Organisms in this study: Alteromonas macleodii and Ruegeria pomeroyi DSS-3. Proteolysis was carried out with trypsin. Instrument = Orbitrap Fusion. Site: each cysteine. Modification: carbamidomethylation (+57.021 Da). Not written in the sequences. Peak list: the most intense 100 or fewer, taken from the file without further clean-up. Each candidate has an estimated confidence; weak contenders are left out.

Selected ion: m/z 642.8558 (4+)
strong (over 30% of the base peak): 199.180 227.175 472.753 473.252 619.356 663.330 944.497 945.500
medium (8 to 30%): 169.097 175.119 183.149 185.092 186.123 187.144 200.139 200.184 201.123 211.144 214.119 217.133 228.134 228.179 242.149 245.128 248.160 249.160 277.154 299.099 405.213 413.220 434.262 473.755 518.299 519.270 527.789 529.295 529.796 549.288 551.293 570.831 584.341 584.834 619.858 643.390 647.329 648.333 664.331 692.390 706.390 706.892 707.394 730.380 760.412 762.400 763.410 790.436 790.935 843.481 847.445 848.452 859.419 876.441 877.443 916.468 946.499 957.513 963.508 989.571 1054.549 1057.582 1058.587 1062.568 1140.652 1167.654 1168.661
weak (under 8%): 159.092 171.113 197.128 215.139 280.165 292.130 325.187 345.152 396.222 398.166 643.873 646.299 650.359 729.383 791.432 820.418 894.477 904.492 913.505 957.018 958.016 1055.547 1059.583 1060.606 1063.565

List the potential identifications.
LYQLVKDGHLPFPAINVNDSVTK
Match probability: 90%

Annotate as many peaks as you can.
y6 (663.33); y8 (876.44); b12++ (706.39); b3 (405.21); a2 (249.16); b10 (1167.65); b12++ 13C (706.89); y2 (248.16); y7 (762.40); y4 (434.26); y8 13C (877.44); b14++ 13C (790.94); y6 13C (664.33); b10 13C (1168.66); b14++ (790.44); y5 (549.29); b4 (518.30); y8-NH3 (859.42); b2 (277.15); b12++ 13C2 (707.39); y15+++ (551.29); b9-NH3++ (519.27); internal-PFPA (413.22); y7 13C (763.41); b9++ (527.79); internal-PAIN (396.22); b14++ 13C2 (791.43); y6-NH3 (646.30)

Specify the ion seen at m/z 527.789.
The ion b9++ gives the peak at m/z 527.789; it corresponds to the first 9 residues (LYQLVKDGH), charge 2+.

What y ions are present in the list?
y2, y4, y5, y6, y7, y8 and y15.

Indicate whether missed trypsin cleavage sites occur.
1, located after K6.